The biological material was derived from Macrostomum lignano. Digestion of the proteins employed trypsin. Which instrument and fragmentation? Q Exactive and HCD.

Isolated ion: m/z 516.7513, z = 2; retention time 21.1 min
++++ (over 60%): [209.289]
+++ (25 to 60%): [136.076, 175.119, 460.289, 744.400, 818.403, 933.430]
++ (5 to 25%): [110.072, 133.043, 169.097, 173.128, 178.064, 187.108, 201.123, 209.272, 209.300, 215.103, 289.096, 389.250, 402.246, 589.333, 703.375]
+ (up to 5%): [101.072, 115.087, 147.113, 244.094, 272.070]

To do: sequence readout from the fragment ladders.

Since the precursor at m/z 516.7513 has charge 2+, its neutral mass is 1031.488 Da.

y series | from C-terminus | start H2O + H+ (19.018):
y1 175.119: +156.101 = R
y3 389.250: +214.131 = a gap (could be L/I + T, in either order)
y4 460.289: +71.039 = A
y5 589.333: +129.044 = E
y6 703.375: +114.042 = N
y7 818.403: +115.028 = D
y8 933.430: +115.027 = D
From the final y ion to the whole peptide (MH+): 99.07 = V

So far the sequence reads VDDNEA<gap 214.131>R, with masses in place of the unread parts.

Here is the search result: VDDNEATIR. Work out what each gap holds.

Gap 214.131 -> TI (214.132)
Its calculated mass is 1031.488 Da, and the precursor gives 1031.488.

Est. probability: 99%
Identified fragments:
- y7, 818.403
- y1, 175.119
- y8, 933.430
- y4, 460.289
- a2, 187.108
- y6, 703.375
- y5, 589.333
- b2, 215.103
- y3, 389.250